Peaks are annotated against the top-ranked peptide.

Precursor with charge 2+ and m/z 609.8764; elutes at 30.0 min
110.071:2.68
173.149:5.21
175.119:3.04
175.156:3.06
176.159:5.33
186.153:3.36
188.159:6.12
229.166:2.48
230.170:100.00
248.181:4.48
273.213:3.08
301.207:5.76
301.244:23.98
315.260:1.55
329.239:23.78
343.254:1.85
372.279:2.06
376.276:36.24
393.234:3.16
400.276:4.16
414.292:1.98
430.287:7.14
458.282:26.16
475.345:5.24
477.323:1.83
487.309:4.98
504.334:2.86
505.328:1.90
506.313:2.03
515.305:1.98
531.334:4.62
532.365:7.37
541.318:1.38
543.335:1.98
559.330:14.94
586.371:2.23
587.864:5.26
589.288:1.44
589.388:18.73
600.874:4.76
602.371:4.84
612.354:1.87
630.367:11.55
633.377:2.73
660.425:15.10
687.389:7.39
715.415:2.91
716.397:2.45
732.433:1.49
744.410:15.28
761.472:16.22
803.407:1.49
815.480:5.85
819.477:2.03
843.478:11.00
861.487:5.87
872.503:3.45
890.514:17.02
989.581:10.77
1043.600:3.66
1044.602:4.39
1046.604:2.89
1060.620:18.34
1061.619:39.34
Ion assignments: [(376.276, "y1 +K[TMT6plex]"), (475.345, "y2 +V"), (532.365, "y3 +G"), (589.388, "y4 +G"), (660.425, "y5 +A"), (761.472, "y6 +T"), (890.514, "y7 +E"), (329.239, "b1 +[TMT6plex]-V"), (458.282, "b2 +E"), (559.330, "b3 +T"), (630.367, "b4 +A"), (687.389, "b5 +G"), (744.410, "b6 +G"), (843.478, "b7 +V"), (872.503, "y7-H2O"), (541.318, "b3-H2O"), (612.354, "b4-H2O"), (301.244, "a1"), (430.287, "a2"), (531.334, "a3"), (602.371, "a4"), (815.480, "a7"), (600.874, "precursor-H2O 2+"), (230.170, "tag ion")]
Leading candidate: [TMT6plex]-VETAGGVK[TMT6plex] - near certain, 99%
Theoretical neutral mass: 1217.7385 Da
Bond coverage: 7 of 7
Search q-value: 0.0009
From protein: Actin filament-associated protein 1 (Afap1, Q80YS6)
Observed mass: 1217.738 Da

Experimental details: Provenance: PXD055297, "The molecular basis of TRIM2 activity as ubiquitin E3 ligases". Species in the dataset: Homo sapiens and Mus musculus. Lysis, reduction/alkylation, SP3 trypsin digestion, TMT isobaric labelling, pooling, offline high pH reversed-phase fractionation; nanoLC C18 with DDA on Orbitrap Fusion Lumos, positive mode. Sample details: method: TMT isobaric labelling, high pH reversed-phase fractionation, nanoLC-MS/MS DDA; fraction: fraction 11. Protein cleavage by trypsin. Fragmentation type: HCD.